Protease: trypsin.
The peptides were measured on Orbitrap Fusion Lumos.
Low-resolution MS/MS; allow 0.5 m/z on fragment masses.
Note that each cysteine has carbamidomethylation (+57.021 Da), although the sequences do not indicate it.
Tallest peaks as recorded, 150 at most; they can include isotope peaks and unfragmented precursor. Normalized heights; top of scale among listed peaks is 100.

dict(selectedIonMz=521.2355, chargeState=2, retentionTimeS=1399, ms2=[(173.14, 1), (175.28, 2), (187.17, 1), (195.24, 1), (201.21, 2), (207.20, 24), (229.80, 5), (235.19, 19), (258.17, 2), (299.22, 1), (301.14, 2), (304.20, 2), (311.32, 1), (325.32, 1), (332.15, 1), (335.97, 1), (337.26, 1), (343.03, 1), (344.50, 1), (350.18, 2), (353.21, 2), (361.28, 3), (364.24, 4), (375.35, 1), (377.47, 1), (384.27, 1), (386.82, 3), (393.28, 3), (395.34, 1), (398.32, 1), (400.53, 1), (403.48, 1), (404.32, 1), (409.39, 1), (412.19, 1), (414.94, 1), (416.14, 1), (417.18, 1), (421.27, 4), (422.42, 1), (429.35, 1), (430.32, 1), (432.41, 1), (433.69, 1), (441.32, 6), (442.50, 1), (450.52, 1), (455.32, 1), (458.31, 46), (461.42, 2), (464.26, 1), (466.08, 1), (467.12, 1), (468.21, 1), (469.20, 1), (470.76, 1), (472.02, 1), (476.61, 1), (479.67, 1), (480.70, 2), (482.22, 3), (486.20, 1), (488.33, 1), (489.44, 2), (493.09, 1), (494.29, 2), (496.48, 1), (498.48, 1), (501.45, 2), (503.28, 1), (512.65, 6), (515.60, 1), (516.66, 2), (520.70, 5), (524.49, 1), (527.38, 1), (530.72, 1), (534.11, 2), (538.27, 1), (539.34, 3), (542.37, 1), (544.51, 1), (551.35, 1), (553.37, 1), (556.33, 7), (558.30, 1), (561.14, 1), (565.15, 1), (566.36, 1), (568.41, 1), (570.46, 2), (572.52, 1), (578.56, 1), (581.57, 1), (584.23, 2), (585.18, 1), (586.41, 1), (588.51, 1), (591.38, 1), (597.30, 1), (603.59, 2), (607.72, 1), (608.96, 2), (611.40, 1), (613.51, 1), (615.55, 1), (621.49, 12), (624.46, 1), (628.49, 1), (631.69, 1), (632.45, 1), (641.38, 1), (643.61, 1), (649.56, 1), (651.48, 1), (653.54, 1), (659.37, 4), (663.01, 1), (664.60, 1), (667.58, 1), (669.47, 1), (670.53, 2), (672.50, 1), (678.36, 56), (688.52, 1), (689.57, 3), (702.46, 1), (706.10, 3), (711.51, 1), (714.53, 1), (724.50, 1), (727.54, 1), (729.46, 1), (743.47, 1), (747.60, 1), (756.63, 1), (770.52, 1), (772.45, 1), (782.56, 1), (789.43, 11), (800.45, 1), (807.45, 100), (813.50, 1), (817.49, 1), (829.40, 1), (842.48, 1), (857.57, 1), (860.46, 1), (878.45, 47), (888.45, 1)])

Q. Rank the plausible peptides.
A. YAEGYPGER
Confidence: very strong
Next best: nothing close

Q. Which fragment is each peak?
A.
807.45,y7
678.36,y6
878.45,y8
458.31,y4
207.20,a2
235.19,b2
621.49,y5
789.43,y7-18
556.33,a5
441.32,y4-17
229.80,y4^2
421.27,b4
364.24,b3
361.28,y3
393.28,a4
422.42,b4 13C
442.50,y4-17 13C

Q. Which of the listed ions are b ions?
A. b2, b3 and b4.